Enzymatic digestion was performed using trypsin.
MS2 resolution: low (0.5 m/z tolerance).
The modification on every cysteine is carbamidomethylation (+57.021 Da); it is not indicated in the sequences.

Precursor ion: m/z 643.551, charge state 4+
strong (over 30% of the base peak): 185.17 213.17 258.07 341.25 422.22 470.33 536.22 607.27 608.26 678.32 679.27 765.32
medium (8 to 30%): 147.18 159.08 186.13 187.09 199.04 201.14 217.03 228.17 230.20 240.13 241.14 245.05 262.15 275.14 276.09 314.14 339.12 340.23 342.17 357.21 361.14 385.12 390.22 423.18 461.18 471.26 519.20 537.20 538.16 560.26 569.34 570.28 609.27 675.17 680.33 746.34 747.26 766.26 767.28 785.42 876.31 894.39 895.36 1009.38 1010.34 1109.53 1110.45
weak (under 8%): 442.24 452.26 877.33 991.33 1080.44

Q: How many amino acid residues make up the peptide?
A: The peptide is 23 residues long.

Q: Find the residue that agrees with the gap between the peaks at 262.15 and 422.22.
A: Taking the difference yields 160.07, in agreement with cysteine (C) with carbamidomethylation, residue mass 160.03.

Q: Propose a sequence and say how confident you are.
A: LVQEVTDFAKTCVADESAANCDK [confident, 99%]

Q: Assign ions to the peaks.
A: 147.18 = y1 | 185.17 = a2 | 213.17 = b2 | 262.15 = y2 | 341.25 = b3 | 422.22 = y3 | 423.18 = y3 isotope | 442.24 = a4 | 452.26 = b4-H2O | 470.33 = b4 | 471.26 = b4 isotope | 519.20 = y4-NH3 | 536.22 = y4 | 537.20 = y4 isotope | 569.34 = b5 | 607.27 = y5 | 608.26 = y5 isotope | 678.32 = y6 | 746.34 = b13^2+ | 765.32 = y7 | 766.26 = y7 isotope | 785.42 = b7 | 894.39 = y8 | 895.36 = y8 isotope | 991.33 = y9-H2O | 1009.38 = y9 | 1010.34 = y9 isotope | 1080.44 = y10

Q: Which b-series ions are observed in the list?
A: b2, b3, b4, b5, b7 and b13.

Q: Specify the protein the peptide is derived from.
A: Albumin (Alb, P07724), residues 66 to 88.

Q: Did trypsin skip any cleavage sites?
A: Missed sites: 1, after K10.